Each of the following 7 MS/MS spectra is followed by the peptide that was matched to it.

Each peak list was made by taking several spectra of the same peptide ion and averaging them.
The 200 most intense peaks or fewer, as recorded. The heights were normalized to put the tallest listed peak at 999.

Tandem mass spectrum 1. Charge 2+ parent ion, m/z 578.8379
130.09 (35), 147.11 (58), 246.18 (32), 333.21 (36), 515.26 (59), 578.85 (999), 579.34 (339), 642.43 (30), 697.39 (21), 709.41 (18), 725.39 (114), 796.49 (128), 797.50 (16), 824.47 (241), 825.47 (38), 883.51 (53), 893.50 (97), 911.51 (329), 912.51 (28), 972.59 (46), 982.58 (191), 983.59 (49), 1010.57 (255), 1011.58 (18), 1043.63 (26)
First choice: (+42.01)-AASSRPLVSVK, high, 99%
Elemental formula: C50H89N15O16 | Cleavages seen: 7 of 10 | Order not shown by the fragments: S3-R5, P6-L7
Explained peaks: 147.11 (y1), 246.18 (y2), 333.21 (y3), 642.43 (y6), 972.59 (y9), 1043.63 (y10), 515.26 (b5), 725.39 (b7), 824.47 (b8), 911.51 (b9), 1010.57 (b10), 130.09 (y1-NH3), 893.50 (b9-H2O), 883.51 (a9), 982.58 (a10), 578.85 (precursor++), 579.34 (precursor++ 13C), 825.47 (b8 13C), 912.51 (b9 13C), 983.59 (a10 13C), 1011.58 (b10 13C)

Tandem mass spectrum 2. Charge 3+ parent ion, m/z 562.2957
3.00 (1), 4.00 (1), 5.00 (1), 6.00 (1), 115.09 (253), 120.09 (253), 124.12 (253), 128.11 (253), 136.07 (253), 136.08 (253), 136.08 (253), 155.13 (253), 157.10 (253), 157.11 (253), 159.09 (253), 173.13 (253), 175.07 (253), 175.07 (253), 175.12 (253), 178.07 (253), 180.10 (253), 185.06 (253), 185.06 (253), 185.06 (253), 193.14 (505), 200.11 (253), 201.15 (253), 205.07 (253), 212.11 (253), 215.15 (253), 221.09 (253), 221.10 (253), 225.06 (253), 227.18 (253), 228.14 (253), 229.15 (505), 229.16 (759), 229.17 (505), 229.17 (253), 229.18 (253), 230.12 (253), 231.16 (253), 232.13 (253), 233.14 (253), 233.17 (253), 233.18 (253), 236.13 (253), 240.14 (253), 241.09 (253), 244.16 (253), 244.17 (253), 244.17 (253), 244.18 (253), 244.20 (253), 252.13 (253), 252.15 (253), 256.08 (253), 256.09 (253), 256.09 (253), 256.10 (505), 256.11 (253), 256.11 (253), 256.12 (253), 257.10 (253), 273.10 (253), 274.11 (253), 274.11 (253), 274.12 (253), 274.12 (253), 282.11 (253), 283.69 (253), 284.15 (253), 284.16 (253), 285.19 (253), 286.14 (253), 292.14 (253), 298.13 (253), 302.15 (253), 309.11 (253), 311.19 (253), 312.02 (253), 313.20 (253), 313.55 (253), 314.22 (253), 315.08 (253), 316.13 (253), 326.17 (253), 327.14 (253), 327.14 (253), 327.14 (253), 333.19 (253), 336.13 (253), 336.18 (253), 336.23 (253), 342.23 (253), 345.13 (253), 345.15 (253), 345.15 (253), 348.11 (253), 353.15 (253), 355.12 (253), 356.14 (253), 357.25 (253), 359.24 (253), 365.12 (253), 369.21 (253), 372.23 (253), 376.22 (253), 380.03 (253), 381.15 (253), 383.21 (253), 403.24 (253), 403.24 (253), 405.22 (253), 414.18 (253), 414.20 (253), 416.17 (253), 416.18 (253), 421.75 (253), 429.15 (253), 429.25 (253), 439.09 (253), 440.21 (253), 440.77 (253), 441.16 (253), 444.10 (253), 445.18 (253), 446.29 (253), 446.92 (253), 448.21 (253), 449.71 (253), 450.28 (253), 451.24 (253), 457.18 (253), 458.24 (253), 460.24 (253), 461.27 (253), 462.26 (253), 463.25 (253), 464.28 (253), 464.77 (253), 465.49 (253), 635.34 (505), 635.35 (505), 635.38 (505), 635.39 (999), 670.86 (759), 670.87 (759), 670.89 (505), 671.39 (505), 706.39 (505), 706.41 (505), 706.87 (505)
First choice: DSAAAEAAAAAVANRIGR, fairly high, 90%
Elemental formula: C68H117N25O25 | Cleavages seen: 7 of 17 | Order not shown by the fragments: D1-A3, E6-A9, A10-R15
Explained peaks: 175.12 (y1), 232.13 (y2), 464.28 (y9++), 635.35 (y13++), 670.87 (y14++), 706.39 (y15++), 274.11 (b3), 345.15 (b4), 416.18 (b5), 670.86 (b15++), 157.11 (y1-H2O), 185.06 (b2-H2O), 256.09 (b3-H2O), 327.14 (b4-H2O), 175.07 (a2)

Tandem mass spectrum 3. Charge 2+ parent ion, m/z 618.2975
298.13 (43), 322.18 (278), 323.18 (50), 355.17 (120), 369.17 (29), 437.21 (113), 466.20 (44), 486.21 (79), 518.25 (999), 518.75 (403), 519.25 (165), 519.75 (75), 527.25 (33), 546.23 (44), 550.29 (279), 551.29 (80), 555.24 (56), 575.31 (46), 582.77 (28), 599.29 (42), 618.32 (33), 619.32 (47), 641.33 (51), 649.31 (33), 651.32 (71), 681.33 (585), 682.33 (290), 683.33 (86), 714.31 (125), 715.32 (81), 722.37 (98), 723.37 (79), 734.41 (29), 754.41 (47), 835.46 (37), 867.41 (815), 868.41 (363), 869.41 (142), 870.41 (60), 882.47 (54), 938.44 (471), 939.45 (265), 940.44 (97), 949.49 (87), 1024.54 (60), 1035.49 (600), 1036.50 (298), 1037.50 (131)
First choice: AEPAWMLDFR, high, 99%
Elemental formula: C57H82N14O15S | Cleavages seen: 8 of 9 | Order not shown by the fragments: F9-R10
Explained peaks: 322.18 (y2), 437.21 (y3), 550.29 (y4), 681.33 (y5), 867.41 (y6), 938.44 (y7), 1035.49 (y8), 518.25 (y8++), 582.77 (y9++), 298.13 (b3), 369.17 (b4), 555.24 (b5), 527.25 (a5), 355.17 (int. PAW), 486.21 (int. PAWM), 546.23 (int. WMLD), 599.29 (int. PAWML), 714.31 (int. PAWMLD), 323.18 (y2 13C), 518.75 (y8++ 13C), 519.25 (y8++ 13C2), 519.75 (y8++ 13C3), 551.29 (y4 13C), 682.33 (y5 13C), 683.33 (y5 13C2), 715.32 (int. PAWMLD 13C), 868.41 (y6 13C), 869.41 (y6 13C2), 870.41 (y6 13C3), 939.45 (y7 13C), 940.44 (y7 13C2), 1036.50 (y8 13C), 1037.50 (y8 13C2)

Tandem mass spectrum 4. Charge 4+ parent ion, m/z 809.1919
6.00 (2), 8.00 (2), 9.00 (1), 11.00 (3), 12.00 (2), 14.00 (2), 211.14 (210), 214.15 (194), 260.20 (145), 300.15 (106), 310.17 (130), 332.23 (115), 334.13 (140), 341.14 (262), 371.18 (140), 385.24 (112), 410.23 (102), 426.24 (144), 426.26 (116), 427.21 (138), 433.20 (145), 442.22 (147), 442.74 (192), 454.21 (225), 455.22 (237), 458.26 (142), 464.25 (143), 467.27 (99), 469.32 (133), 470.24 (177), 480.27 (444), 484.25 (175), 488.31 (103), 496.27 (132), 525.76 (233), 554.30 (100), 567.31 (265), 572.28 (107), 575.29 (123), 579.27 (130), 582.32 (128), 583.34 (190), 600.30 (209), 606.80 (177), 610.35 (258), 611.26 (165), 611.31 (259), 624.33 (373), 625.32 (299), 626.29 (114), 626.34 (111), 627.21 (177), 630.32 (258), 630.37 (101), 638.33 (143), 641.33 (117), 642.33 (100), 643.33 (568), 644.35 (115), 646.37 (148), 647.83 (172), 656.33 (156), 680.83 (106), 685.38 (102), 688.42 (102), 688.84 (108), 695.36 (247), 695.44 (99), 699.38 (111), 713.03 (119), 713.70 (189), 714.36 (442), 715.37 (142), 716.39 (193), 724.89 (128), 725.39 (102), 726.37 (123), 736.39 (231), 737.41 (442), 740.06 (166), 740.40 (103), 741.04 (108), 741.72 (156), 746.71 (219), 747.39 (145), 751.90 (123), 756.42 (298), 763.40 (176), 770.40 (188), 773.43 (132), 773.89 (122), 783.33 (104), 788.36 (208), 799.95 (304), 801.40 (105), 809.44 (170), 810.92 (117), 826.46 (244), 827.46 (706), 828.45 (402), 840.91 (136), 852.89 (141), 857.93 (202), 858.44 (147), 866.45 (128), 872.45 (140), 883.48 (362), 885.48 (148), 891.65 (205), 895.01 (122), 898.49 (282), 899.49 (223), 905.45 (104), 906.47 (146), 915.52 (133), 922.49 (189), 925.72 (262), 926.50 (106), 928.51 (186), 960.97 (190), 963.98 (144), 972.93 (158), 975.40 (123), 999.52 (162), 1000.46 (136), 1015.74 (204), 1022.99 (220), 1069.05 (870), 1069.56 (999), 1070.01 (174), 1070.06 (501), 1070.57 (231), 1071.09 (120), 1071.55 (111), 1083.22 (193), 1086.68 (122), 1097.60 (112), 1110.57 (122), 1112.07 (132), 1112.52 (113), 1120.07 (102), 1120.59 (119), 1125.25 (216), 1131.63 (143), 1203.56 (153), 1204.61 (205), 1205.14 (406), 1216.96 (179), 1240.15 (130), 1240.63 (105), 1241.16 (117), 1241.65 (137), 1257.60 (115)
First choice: AVLDAATIAGLTPLQLFHETTATALAYGIYK, high, 99%
Elemental formula: C150H237N35O44 | Cleavages seen: 15 of 30 | Order not shown by the fragments: A1-A5, A6-I8, P13-L14, L16-A22, G28-I29, Y30-K31
Explained peaks: 310.17 (y2), 480.27 (y4), 643.33 (y5), 714.36 (y6), 827.46 (y7), 898.49 (y8), 999.52 (y9), 600.30 (y16+++), 963.98 (y17++), 1069.05 (y19++), 713.03 (y19+++), 746.71 (y20+++), 1204.61 (y22++), 1240.15 (y23++), 470.24 (b5), 826.46 (b9), 883.48 (b10), 1097.60 (b12), 626.29 (y5-NH3), 1110.57 (y20-H2O++), 624.33 (b7-H2O), 737.41 (b8-H2O), 300.15 (int. LDA), 736.39 (int. PLQLFH), 625.32 (b7-H2O 13C), 715.37 (y6 13C), 828.45 (y7 13C), 899.49 (y8 13C), 1069.56 (y19++ 13C), 1070.06 (y19++ 13C2), 1070.57 (y19++ 13C3), 1240.63 (y23++ 13C)

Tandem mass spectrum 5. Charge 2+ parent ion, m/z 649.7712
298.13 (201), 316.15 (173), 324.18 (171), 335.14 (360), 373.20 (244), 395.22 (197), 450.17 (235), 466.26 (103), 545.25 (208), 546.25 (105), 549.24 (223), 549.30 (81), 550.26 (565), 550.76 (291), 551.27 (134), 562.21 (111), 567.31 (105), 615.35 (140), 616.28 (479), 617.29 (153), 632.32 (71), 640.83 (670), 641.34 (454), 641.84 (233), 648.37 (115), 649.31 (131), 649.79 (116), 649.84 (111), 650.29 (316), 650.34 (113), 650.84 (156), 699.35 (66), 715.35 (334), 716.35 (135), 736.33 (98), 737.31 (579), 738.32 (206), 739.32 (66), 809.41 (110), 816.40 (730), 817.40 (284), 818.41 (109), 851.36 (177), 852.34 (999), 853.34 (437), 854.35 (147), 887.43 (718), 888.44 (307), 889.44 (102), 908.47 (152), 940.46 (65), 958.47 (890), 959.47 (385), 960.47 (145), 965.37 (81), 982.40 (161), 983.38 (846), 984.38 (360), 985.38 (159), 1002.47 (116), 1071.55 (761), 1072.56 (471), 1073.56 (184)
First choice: DSIMDSTVN(+0.98)C(+57.02)R, high, 99%
Elemental formula: C49H83N15O22S2 | Cleavages seen: 6 of 10 | Order not shown by the fragments: D1-I3, S6-T7, C10-R11
Explained peaks: 335.14 (y2), 450.17 (y3), 549.24 (y4), 737.31 (y6), 852.34 (y7), 983.38 (y8), 316.15 (b3), 562.21 (b5), 965.37 (y8-H2O), 298.13 (b3-H2O), 738.32 (y6 13C), 739.32 (y6 13C2), 853.34 (y7 13C), 854.35 (y7 13C2), 984.38 (y8 13C), 985.38 (y8 13C2)

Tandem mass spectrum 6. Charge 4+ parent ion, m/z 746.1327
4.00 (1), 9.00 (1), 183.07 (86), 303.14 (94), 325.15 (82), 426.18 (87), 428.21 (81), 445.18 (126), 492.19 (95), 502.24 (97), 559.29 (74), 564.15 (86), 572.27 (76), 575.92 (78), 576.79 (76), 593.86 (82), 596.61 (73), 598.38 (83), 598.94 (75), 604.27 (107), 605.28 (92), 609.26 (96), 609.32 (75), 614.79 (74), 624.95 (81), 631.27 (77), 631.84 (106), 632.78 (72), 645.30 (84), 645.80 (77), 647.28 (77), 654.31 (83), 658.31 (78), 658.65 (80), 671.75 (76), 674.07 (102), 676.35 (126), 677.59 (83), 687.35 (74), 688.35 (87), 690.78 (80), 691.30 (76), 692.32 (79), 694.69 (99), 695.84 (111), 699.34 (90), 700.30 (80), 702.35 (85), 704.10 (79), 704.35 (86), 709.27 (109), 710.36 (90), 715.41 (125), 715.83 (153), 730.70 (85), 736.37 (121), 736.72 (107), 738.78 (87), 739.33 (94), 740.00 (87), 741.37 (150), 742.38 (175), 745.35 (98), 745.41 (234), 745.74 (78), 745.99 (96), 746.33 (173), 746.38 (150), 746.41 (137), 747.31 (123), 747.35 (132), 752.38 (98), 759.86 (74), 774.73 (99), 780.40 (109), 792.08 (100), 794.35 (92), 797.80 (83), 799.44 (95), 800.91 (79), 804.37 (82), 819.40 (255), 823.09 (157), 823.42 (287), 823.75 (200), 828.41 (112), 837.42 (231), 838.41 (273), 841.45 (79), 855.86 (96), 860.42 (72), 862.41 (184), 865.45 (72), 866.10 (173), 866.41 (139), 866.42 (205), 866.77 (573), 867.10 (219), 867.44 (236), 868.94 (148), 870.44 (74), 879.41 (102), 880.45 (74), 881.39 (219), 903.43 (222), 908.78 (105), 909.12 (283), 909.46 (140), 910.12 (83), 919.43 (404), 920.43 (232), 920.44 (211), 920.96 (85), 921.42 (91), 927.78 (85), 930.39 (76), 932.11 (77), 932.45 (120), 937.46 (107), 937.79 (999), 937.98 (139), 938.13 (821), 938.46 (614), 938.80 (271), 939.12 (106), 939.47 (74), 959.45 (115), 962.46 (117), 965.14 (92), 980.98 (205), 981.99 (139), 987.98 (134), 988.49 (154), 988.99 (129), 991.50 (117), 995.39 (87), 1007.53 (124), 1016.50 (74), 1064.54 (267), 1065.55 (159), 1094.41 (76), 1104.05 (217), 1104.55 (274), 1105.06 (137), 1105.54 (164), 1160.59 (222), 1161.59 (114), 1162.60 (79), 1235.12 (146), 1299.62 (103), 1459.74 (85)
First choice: AVSQEFLFVSHGHLDHIGGLPMYVATR, fairly high, 90%
Elemental formula: C136H205N37O37S | Cleavages seen: 15 of 26 | Order not shown by the fragments: A1-V2, G12-I17, P21-M22, Y23-R27
Explained peaks: 609.32 (y5), 837.42 (y7), 1007.53 (y9), 1064.54 (y10), 868.94 (y16++), 937.46 (y17++), 980.98 (y18++), 654.31 (y18+++), 687.35 (y19+++), 1104.05 (y20++), 736.37 (y20+++), 1160.59 (y21++), 823.09 (y22+++), 866.10 (y23+++), 908.78 (y24+++), 937.79 (y25+++), 987.98 (b18++), 1016.50 (b19++), 819.40 (y7-H2O), 860.42 (y16-NH3++), 614.79 (b11-NH3++), 492.19 (int. SQEF), 823.42 (y22+++ 13C), 823.75 (y22+++ 13C2), 866.42 (y23+++ 13C), 909.12 (y24+++ 13C), 909.46 (y24+++ 13C2), 938.13 (y25+++ 13C), 938.46 (y25+++ 13C2), 938.80 (y25+++ 13C3), 988.49 (b18++ 13C), 988.99 (b18++ 13C2), 1065.55 (y10 13C), 1104.55 (y20++ 13C), 1105.06 (y20++ 13C2)

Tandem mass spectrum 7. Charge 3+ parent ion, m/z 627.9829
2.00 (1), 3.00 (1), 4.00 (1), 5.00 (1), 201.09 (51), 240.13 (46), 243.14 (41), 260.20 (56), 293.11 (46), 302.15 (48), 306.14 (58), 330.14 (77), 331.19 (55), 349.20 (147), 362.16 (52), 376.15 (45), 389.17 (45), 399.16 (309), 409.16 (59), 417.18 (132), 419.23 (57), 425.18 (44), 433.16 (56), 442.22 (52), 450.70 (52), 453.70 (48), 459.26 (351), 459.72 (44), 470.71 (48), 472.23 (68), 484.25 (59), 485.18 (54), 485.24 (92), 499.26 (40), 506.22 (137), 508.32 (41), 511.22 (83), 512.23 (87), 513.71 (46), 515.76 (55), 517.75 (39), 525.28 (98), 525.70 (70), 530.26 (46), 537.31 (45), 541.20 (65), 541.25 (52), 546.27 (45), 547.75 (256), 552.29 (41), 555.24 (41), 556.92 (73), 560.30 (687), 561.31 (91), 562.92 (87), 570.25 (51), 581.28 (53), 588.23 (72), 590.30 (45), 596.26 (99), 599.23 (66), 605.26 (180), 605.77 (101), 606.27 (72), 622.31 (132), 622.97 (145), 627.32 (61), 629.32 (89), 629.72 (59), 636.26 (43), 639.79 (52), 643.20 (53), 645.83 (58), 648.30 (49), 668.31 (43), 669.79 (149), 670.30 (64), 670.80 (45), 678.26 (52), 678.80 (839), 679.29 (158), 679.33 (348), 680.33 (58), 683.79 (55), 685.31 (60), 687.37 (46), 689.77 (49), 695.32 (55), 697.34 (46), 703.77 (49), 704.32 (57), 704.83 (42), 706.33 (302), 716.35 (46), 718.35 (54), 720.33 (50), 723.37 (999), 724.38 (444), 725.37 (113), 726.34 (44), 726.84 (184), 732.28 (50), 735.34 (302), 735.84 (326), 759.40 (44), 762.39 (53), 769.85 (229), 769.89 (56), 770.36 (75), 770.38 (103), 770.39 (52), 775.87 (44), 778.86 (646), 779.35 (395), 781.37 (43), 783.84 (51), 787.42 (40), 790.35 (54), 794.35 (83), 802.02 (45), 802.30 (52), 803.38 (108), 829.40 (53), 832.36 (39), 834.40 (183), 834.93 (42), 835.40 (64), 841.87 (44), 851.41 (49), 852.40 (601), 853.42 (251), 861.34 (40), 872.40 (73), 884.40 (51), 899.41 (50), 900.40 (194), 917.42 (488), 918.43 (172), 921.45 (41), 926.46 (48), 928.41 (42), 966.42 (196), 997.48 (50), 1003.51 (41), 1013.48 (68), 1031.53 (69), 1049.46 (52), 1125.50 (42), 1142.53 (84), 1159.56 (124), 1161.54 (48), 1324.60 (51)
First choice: DVEKPFSNLEYTGINR, high, 99%
Elemental formula: C83H128N22O28 | Cleavages seen: 10 of 15 | Order not shown by the fragments: D1-V2, P5-F6, G13-R16
Explained peaks: 459.26 (y4), 560.30 (y5), 723.37 (y6), 852.40 (y7), 769.89 (y13++), 834.40 (y14++), 472.23 (b4), 716.35 (b6), 803.38 (b7), 917.42 (b8), 515.76 (b9++), 1159.56 (b10), 706.33 (y6-NH3), 648.30 (y11-H2O++), 899.41 (b8-H2O), 900.40 (b8-NH3), 450.70 (b8-NH3++), 1013.48 (b9-NH3), 1142.53 (b10-NH3), 622.31 (precursor-NH3+++), 561.31 (y5 13C), 724.38 (y6 13C), 725.37 (y6 13C2), 770.39 (y13++ 13C), 853.42 (y7 13C), 918.43 (b8 13C)

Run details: The sample under study is from Zea mays. Fragmentation | CID.